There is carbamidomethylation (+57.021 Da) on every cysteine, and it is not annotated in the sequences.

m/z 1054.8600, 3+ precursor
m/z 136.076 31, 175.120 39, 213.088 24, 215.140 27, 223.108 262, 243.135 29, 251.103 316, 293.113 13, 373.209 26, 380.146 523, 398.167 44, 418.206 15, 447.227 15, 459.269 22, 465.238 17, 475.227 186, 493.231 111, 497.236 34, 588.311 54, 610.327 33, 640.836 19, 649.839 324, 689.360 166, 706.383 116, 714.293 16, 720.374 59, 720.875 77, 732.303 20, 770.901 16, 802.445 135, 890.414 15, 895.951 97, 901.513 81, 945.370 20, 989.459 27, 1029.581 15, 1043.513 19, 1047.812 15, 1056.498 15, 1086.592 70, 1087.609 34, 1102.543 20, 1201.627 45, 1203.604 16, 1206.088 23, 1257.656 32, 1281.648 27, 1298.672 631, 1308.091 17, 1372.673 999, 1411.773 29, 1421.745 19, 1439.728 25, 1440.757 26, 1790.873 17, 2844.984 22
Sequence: EMVRAAASSSPERSYELPDGQVITIGNER
Confidence in the match: 0.99
Alternative assignments: nothing close
PTMs: none; Formula: C132H216N40O48S; Monoisotopic mass: 3161.5411 Da; Error: +5.4 ppm; Cleavages seen: 14 of 28; Protein: Beta-actin-like protein 2 (ACTBL2, Q562R1); Location: 227-255; Taxon: Homo sapiens; Observed mass: 3161.558 Da; Order not fixed by the main ion series: E1-R13, S14-Y15, N27-E28
Labelled peaks: imm(Y) 136.076 | y1 175.120 | internal-PD 213.088 | internal-IT 215.140 | internal-SY-CO 223.108 | internal-EL 243.135 | internal-SY 251.103 | internal-YE 293.113 | internal-SYE 380.146 | internal-PDGQ 398.167 | y3 418.206 | y4 475.227 | internal-SYEL 493.231 | internal-PDGQV 497.236 | y5 588.311 | y12-H2O^2+ 640.836 | y12^2+ 649.839 | y6 689.360 | y13^2+ 706.383 | y14^2+ 770.901 | y7 802.445 | y16^2+ 895.951 | y8 901.513 | y9 1029.581 | y10 1086.592 | y11 1201.627 | y12-NH3 1281.648 | y12 1298.672 | b13 1372.673

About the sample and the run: Organism of origin: Homo sapiens. The sample: material: cells; extract: HLA class I bound peptides (immunoprecipitation); fraction: SCX fraction 1. The fragments were produced by HCD.